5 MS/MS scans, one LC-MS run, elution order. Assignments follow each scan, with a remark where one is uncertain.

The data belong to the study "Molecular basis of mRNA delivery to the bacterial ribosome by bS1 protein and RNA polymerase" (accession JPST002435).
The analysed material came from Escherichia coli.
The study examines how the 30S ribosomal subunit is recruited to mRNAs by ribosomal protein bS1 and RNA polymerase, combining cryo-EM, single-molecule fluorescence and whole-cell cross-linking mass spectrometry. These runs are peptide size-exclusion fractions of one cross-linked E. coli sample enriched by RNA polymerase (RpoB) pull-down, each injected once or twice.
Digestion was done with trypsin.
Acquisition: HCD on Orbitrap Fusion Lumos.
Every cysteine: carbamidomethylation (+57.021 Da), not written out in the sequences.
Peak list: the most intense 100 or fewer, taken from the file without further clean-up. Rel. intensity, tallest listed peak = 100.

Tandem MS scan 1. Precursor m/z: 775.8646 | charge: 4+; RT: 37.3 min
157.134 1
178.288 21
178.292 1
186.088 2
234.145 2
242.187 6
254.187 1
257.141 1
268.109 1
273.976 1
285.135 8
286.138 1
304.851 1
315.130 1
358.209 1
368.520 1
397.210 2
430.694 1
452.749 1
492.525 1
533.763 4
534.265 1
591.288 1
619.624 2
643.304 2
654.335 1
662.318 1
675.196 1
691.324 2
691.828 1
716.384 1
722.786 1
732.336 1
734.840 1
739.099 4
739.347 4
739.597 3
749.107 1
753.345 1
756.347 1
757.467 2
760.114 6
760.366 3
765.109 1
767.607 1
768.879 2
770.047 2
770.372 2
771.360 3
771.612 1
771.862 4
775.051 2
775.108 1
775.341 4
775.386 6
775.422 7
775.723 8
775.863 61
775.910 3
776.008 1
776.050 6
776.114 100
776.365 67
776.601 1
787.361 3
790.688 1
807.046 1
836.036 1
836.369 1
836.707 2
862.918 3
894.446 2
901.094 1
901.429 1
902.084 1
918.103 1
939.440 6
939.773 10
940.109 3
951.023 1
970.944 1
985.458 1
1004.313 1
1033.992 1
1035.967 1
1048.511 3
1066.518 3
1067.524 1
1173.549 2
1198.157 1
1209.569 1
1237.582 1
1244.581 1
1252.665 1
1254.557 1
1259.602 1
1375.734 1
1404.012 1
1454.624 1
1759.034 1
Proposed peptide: FHN[Deamidated]GNLPLHENGM[Oxidation]QIHAYNGDEVVYSK
Est. probability: 0.40
Other possibilities: FHNGNLPLHEN[Deamidated]GM[Oxidation]QIHAYNGDEVVYSK (prob. 0.25); FHNGN[Deamidated]LPLHENGM[Oxidation]QIHAYNGDEVVYSK (prob. 0.15)
These differ only in where the modification sits.
Assigned peaks under the best match: 234.145 = y2, 257.141 = a2, 285.135 = b2, 286.138 = b2 isotope, 397.210 = y3, 591.288 = int PLHEN, 619.624 = b16(3+), 643.304 = b17(3+), 691.324 = y12(2+), 691.828 = y12(2+) isotope, 739.099 = y26(4+), 739.347 = y13-NH3(2+), 771.360 = precursor-H2O(4+), 771.612 = precursor-NH3(4+), 771.862 = precursor-NH3(4+) isotope, 775.863 = precursor(4+), 836.036 = b22(3+), 836.369 = b22(3+) isotope, 836.707 = b22(3+) 2nd isotope, 894.446 = b8, 901.094 = y24(3+), 901.429 = y24(3+) isotope, 902.084 = b24(3+), 939.440 = y25(3+), 939.773 = y25(3+) isotope, 940.109 = y25(3+) 2nd isotope, 970.944 = y17(2+), 985.458 = b26(3+), 1173.549 = y10, 1244.581 = y11

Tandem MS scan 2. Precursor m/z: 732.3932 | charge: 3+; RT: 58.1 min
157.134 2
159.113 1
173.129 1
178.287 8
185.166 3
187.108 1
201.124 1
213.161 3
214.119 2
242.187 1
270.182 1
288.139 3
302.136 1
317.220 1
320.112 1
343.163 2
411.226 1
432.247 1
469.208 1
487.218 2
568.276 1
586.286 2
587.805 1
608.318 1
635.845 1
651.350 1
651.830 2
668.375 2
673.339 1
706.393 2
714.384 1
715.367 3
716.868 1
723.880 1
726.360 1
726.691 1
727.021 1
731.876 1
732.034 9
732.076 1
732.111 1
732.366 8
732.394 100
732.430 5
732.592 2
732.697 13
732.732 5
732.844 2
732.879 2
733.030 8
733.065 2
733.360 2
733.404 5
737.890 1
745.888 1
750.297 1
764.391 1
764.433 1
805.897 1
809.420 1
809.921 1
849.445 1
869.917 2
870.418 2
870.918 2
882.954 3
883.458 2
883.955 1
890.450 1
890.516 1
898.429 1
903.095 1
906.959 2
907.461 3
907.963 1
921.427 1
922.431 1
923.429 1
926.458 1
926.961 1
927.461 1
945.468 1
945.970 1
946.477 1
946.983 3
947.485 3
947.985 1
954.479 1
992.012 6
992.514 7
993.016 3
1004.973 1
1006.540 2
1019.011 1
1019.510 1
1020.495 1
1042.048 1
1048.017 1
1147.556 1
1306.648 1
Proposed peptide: IVGIDAVVLSTQHSE[Methyl]EIDQK
Est. probability: 0.15
Other possibilities: IVGIDAVVLSTQHSEE[Methyl]IDQK (prob. 0.15); IVGIDAVVLSTQHSEEID[Methyl]QK (prob. 0.05)
These differ only in where the modification sits.
Assigned peaks under the best match: 185.166 = a2, 213.161 = b2, 242.187 = a3, 270.182 = b3, 732.394 = precursor(3+), 764.391 = y13(2+), 849.445 = y15(2+), 906.959 = y16(2+), 907.461 = y16(2+) isotope, 907.963 = y16(2+) 2nd isotope, 992.012 = y18(2+), 992.514 = y18(2+) isotope, 993.016 = y18(2+) 2nd isotope

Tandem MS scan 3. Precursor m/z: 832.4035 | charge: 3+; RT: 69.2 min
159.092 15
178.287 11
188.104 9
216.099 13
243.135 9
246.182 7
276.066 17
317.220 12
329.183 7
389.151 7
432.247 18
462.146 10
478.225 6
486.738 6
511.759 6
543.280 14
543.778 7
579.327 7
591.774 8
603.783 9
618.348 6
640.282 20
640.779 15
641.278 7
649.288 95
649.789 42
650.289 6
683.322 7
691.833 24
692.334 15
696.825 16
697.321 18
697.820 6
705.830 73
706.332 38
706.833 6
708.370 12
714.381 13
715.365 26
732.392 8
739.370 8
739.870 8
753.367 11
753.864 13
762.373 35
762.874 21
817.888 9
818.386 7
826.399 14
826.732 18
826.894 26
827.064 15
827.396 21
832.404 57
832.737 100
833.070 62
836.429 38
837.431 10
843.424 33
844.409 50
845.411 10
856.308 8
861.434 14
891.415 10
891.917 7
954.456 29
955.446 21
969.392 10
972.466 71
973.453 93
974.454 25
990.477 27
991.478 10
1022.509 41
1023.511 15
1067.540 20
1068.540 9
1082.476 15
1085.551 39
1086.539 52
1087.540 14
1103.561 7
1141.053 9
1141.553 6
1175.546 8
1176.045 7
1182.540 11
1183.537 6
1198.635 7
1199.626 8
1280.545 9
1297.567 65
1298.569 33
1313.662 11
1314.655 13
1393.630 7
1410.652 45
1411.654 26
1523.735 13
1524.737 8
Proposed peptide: NTLLHEQWCDLLE[Dehydrated]ENSVDAVK
Est. probability: 0.80
Other possibilities: NTLLHEQWCDLLEE[Dehydrated]NSVDAVK (prob. 0.10)
These differ only in where the modification sits.
Assigned peaks under the best match: 159.092 = imm. W, 188.104 = a2, 216.099 = b2, 246.182 = y2, 276.066 = int CD, 317.220 = y3, 329.183 = b3, 389.151 = int CDL, 432.247 = y4, 462.146 = int WCD, 478.225 = y9-NH3(2+), 486.738 = y9(2+), 511.759 = b8(2+), 543.280 = y10(2+), 543.778 = y10(2+) isotope, 579.327 = b5, 591.774 = b9(2+), 618.348 = y6, 640.282 = b10-H2O(2+), 640.779 = b10-H2O(2+) isotope, 641.278 = b10-H2O(2+) 2nd isotope, 649.288 = b10(2+), 649.789 = b10(2+) isotope, 650.289 = b10(2+) 2nd isotope, 696.825 = b11-H2O(2+), 697.321 = b11-NH3(2+), 697.820 = b11-NH3(2+) isotope, 705.830 = b11(2+), 706.332 = b11(2+) isotope, 706.833 = b11(2+) 2nd isotope, 708.370 = b6, 714.381 = y7-H2O, 715.365 = y7-NH3, 732.392 = y7, 753.367 = b12-H2O(2+), 753.864 = b12-NH3(2+), 762.373 = b12(2+), 762.874 = b12(2+) isotope, 817.888 = b13(2+), 818.386 = b13(2+) isotope, 826.399 = precursor-H2O(3+), 826.732 = precursor-H2O(3+) isotope, 827.064 = precursor-H2O(3+) 2nd isotope, 827.396 = precursor-H2O(3+) 3rd isotope, 832.404 = precursor(3+), 832.737 = precursor(3+) isotope, 833.070 = precursor(3+) 2nd isotope, 836.429 = b7, 837.431 = b7 isotope, 843.424 = y8-H2O, 844.409 = y8-NH3, 845.411 = y8-NH3 isotope, 861.434 = y8, 954.456 = y9-H2O, 955.446 = y9-NH3, 972.466 = y9, 1022.509 = b8, 1023.511 = b8 isotope, 1067.540 = y10-H2O, 1068.540 = y10-H2O isotope, 1085.551 = y10, 1182.540 = b9, 1183.537 = b9 isotope, 1198.635 = y11, 1280.545 = b10-NH3, 1297.567 = b10, 1298.569 = b10 isotope, 1313.662 = y12, 1314.655 = y12 isotope, 1393.630 = b11-NH3, 1410.652 = b11, 1411.654 = b11 isotope, 1523.735 = b12, 1524.737 = b12 isotope

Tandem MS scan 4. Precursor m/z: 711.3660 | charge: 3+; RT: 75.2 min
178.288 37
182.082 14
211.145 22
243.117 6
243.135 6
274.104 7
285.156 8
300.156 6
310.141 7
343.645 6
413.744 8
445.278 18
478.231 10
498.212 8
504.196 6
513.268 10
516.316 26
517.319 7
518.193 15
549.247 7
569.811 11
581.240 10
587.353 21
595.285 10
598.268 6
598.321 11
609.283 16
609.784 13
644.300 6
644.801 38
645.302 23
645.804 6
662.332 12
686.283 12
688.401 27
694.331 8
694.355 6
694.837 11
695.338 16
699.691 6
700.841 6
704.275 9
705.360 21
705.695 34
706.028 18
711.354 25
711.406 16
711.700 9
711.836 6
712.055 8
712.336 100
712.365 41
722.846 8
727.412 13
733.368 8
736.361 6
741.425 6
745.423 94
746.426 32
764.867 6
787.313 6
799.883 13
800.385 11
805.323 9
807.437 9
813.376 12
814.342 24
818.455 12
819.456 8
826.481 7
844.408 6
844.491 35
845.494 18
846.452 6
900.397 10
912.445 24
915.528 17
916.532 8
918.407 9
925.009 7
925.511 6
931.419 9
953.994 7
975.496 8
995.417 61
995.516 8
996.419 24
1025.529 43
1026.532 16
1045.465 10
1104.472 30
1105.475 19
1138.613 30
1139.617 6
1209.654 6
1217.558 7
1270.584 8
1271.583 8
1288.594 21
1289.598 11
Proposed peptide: not identified

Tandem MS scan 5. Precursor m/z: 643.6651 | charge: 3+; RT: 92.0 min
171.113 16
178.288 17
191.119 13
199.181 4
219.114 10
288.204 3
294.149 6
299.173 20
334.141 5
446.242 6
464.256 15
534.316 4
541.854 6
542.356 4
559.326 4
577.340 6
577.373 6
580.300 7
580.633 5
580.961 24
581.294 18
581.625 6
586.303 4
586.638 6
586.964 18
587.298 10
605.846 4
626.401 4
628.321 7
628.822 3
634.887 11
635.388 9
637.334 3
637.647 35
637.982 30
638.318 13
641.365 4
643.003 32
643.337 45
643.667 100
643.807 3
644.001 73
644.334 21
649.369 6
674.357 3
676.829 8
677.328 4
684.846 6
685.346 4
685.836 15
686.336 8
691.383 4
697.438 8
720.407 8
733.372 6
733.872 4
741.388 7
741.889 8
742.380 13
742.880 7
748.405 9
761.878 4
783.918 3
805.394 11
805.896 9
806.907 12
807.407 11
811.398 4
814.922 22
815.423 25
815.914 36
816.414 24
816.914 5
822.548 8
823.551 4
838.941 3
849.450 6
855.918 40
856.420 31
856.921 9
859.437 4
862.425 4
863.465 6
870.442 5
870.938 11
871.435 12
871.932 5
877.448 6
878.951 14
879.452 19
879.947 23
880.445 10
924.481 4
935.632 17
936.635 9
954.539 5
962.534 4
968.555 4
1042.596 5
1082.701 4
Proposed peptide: GLQFLDLIQEGNIGLM[Oxidation]K + an aluminium ion in place of three protons (+23.958 Da) (site open)
Est. probability: 0.90
Other possibilities: -
Assigned peaks: 171.113 = b2, 294.149 = y2, 299.173 = b3, 446.242 = b4, 464.256 = y4, 559.326 = b5, 577.340 = y5, 586.964 = y15(3+), 587.298 = y15(3+) isotope, 643.667 = precursor(3+), 644.001 = precursor(3+) isotope, 644.334 = precursor(3+) 2nd isotope, 674.357 = y6-NH3, 676.829 = y12-H2O(2+), 677.328 = y12-H2O(2+) isotope, 685.836 = y12(2+), 686.336 = y12(2+) isotope, 691.383 = y6, 733.372 = y13-H2O(2+), 733.872 = y13-H2O(2+) isotope, 742.380 = y13(2+), 742.880 = y13(2+) isotope, 748.405 = y7, 783.918 = y14-CH4SO(2+), 806.907 = y14-H2O(2+), 807.407 = y14-H2O(2+) isotope, 811.398 = b7, 815.914 = y14(2+), 816.414 = y14(2+) isotope, 816.914 = y14(2+) 2nd isotope, 859.437 = y8-H2O, 870.938 = y15-H2O(2+), 871.435 = y15-H2O(2+) isotope, 871.932 = y15-H2O(2+) 2nd isotope, 877.448 = y8, 879.947 = y15(2+), 880.445 = y15(2+) isotope, 924.481 = b8